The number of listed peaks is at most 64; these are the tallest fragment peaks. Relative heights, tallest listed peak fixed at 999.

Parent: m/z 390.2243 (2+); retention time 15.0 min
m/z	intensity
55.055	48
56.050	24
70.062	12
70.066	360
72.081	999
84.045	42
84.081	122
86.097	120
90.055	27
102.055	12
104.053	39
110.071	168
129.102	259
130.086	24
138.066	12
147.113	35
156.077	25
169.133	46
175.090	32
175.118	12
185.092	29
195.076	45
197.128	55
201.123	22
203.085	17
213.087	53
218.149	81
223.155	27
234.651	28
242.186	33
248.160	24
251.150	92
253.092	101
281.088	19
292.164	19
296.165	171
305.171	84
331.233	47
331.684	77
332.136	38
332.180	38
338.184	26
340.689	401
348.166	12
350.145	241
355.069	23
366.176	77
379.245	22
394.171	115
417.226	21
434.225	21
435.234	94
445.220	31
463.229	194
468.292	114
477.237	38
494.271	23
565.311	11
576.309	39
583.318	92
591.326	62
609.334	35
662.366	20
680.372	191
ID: VPDHLKA
Conf.: 0.99
Modified residues: none
Theoretical neutral mass: 778.4337 Da
Error: +0.4 ppm
Explained intensity: 74%
Backbone bonds with an ion: 6 of 6
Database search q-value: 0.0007
Order not shown by the fragments: none
Labelled peaks: [(70.066, "immonium P"), (72.081, "immonium V"), (84.081, "immonium K-NH3"), (86.097, "immonium L/I"), (90.055, "y1+"), (110.071, "immonium H"), (169.133, "a2+"), (185.092, "internal PD-CO"), (197.128, "b2+"), (201.123, "y2-NH3+"), (213.087, "internal PD"), (218.149, "y2+"), (223.155, "internal HL-CO"), (234.651, "y4++"), (242.186, "internal LK"), (251.150, "internal HL"), (253.092, "internal DH"), (292.164, "y5++"), (331.233, "y3+"), (331.684, "y6-H2O++"), (332.180, "y6-NH3++"), (340.689, "y6++"), (350.145, "internal PDH"), (366.176, "internal DHL"), (379.245, "internal HLK"), (463.229, "internal PDHL"), (468.292, "y4+"), (494.271, "internal DHLK"), (565.311, "y5-H2O+"), (583.318, "y5+"), (591.326, "internal PDHLK"), (662.366, "y6-H2O+"), (680.372, "y6+")]

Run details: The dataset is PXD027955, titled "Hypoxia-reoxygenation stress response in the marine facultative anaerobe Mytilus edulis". The specimen is from Mytilus edulis. Proteins were cut into peptides with trypsin. For these measurements the instrument was Q Exactive.